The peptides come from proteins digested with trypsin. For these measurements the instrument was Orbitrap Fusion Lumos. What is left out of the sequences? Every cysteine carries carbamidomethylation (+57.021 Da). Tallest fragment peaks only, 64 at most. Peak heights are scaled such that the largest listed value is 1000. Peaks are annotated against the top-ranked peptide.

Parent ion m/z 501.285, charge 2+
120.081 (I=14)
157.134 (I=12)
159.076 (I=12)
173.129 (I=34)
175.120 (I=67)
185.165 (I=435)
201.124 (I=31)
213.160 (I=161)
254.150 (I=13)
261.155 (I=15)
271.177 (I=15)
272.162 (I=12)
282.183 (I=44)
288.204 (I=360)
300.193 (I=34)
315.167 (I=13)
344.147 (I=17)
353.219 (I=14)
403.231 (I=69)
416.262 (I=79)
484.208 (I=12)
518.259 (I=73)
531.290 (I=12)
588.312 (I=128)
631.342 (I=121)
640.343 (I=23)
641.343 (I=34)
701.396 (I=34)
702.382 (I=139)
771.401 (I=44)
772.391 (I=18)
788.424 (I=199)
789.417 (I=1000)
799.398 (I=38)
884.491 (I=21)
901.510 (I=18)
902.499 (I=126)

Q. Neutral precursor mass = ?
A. 1000.555 Da, obtained as 2 × (m/z − 1.00728).

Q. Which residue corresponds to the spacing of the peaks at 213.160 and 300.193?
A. The gap equals 87.033 and corresponds to serine (S), which has a residue mass of 87.032.

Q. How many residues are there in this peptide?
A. A total of 9 residues.

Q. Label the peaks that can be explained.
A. 789.417 y7, 185.165 a2, 288.204 y2, 213.160 b2, 702.382 y6, 902.499 y8, 631.342 y5, 518.259 y4, 403.231 y3, 175.120 y1, 282.183 b3-H2O, 771.401 y7-H2O, 300.193 b3, 173.129 int. LS-CO, 201.124 int. LS, 884.491 y8-H2O, 772.391 y7-NH3, 344.147 int. IDD, 271.177 y2-NH3, 353.219 b4-H2O, 254.150 int. LSA-H2O, 272.162 int. LSA, 159.076 int. SA

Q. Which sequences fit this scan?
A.
- VLSAIDDIR - 99%
Further peaks fit a co-eluting peptide: VLSIGDGIAR/2 at m/z 500.79, with 416.262 y4, 531.290 y5, 588.312 y6, 701.396 y7, 788.424 y8, 901.510 y9